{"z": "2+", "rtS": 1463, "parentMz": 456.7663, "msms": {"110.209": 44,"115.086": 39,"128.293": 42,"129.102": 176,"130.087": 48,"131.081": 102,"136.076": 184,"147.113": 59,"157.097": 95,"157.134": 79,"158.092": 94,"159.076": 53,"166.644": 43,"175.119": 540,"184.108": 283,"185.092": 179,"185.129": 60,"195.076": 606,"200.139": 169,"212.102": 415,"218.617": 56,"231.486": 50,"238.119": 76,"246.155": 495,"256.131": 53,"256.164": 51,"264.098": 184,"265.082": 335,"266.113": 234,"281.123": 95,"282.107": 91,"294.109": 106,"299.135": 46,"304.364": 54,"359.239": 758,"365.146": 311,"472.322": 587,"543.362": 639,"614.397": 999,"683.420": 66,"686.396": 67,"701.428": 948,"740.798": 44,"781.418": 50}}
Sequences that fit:
#1 NPSAALIAR, 0.95
#2 NPSAALLAR, 0.05
PTMs: none
Theoretical neutral mass: 911.5189 Da
Precursor error: -0.9 ppm
Matched intensity: 76%
Observed mass: 911.518 Da
Order not shown by the fragments: N1-P2
Peaks accounted for for the first candidate:
* 131.08 = SA-CO internal
* 157.10 = PS-CO internal
* 157.13 = AL-CO internal
* 158.09 = y1-NH3
* 159.08 = SA internal
* 175.12 = y1
* 184.11 = a2
* 185.09 = PS internal
* 185.13 = AL internal
* 195.08 = b2-NH3
* 212.10 = b2
* 238.12 = PSA-H2O internal
* 246.16 = y2
* 256.13 = PSA internal
* 256.16 = AAL internal
* 281.12 = b3-H2O
* 282.11 = b3-NH3
* 299.14 = b3
* 359.24 = y3
* 472.32 = y4
* 543.36 = y5
* 614.40 = y6
* 683.42 = y7-H2O
* 701.43 = y7

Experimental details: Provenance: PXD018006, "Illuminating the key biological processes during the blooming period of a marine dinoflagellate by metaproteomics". Derived from Prorocentrum donghaiense. Sample details: material: cells (field phytoplankton); setting: coastal sea, dinoflagellate bloom area; extract: tryptic peptides, high-pH reversed-phase fraction. The proteins were cleaved with trypsin. Acquisition: HCD on Q Exactive HF.